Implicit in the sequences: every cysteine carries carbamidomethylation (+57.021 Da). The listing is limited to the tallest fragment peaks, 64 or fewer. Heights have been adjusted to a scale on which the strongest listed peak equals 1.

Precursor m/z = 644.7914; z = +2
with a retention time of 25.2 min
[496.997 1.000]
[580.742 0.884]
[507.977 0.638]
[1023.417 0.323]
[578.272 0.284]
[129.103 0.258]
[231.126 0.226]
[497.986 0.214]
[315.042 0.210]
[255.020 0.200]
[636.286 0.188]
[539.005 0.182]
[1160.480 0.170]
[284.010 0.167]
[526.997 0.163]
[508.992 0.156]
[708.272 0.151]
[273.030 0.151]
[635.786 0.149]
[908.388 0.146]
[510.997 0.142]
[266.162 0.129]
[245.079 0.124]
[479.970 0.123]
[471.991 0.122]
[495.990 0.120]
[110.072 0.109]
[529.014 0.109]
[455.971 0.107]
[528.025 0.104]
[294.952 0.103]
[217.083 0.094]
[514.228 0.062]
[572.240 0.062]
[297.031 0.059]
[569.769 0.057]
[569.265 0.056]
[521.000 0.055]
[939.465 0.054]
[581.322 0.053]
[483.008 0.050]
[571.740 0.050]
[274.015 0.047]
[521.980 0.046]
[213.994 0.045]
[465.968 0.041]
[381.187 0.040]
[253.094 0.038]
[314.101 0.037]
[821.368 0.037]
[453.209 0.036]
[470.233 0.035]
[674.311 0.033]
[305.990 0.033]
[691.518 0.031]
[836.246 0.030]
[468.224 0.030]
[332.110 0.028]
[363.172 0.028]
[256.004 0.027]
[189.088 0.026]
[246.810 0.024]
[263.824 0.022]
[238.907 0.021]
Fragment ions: 708.27 y6, 821.37 y7, 908.39 y8, 1023.42 y9, 1160.48 y10, 580.74 y10^2, 266.16 b2, 381.19 b3, 468.22 b4, 939.47 b8, 470.23 b8^2, 578.27 b10^2, 245.08 y2-H2O, 332.11 y3-H2O, 571.74 y10-H2O^2, 569.27 b10-H2O^2, 635.79 parent-H2O^2, 636.29 parent-NH3^2, 453.21 internal HDSI, 110.07 H immonium, 569.77 b10-H2O^2 iso1, 572.24 y10-H2O^2 iso1
Top hit: KHDSIKDDSED, 0.99
Calculated monoisotopic mass: 1287.5579 Da
Precursor mass error: +8.0 ppm
Taxon: Homo sapiens

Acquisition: Derived from Homo sapiens. Frag. method: HCD.